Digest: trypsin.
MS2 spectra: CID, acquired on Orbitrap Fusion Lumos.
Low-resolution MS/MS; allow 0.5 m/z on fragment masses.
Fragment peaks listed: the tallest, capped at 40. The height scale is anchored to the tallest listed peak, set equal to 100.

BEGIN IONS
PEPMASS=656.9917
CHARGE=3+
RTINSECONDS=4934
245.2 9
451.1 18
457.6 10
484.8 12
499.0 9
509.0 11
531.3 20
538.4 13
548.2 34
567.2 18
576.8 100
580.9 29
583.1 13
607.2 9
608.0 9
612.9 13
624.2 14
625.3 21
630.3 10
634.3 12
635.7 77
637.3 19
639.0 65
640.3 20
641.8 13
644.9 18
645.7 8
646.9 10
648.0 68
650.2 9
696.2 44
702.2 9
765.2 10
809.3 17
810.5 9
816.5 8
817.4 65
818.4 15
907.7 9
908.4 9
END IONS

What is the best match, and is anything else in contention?
(tmtpro)-FDSYPM(ox)VLGAQHFH - firm, 98%

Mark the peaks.
567.2 b2; 576.8 y10^2; 580.9 b7^2; 637.3 b8^2; 639.0 y5; 696.2 y6; 765.2 b11^2; 809.3 y7; 817.4 b4; 818.4 b4+i; 908.4 y8

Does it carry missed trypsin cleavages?
Zero.